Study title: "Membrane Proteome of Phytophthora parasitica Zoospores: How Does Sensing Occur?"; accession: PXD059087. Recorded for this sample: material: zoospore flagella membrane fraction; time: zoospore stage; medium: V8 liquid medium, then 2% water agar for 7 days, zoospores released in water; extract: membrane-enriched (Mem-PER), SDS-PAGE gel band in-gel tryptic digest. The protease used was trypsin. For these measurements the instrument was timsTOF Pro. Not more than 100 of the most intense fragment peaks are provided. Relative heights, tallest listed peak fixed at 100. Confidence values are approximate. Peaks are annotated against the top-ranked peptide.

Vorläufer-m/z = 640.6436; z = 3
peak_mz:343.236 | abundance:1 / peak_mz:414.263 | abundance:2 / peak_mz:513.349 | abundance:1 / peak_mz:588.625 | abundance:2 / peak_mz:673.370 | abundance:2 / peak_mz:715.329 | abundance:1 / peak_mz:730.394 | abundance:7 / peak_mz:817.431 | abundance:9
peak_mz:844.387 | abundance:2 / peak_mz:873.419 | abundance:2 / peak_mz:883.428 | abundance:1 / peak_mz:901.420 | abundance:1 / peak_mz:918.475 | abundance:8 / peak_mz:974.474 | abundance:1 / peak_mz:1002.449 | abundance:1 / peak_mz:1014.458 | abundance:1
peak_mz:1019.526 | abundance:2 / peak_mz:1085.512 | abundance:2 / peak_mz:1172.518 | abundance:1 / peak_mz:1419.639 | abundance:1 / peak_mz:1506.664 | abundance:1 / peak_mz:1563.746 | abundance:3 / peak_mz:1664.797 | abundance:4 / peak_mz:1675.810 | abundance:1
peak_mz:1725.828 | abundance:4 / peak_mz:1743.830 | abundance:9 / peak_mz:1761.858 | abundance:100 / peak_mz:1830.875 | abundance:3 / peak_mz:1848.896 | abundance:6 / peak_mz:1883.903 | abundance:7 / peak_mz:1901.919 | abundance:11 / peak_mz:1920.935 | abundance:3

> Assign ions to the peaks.
343.236 [y3]; 414.263 [y4]; 513.349 [y5]; 673.370 [y6]; 715.329 [b7]; 730.394 [y7]; 817.431 [y8]; 873.419 [a8]; 901.420 [b8]; 918.475 [y9]; 1002.449 [b9]; 1019.526 [y10]; 1085.512 [b10-H2O]; 1172.518 [b11-H2O]; 1506.664 [b14]; 1563.746 [y14]; 1664.797 [y15]; 1743.830 [y16-H2O]; 1761.858 [y16]; 1830.875 [y17-H2O]; 1848.896 [y17]

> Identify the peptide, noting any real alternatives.
* ASPTDKDWTTSGC[Carbamidomethyl]VAPVK | 99%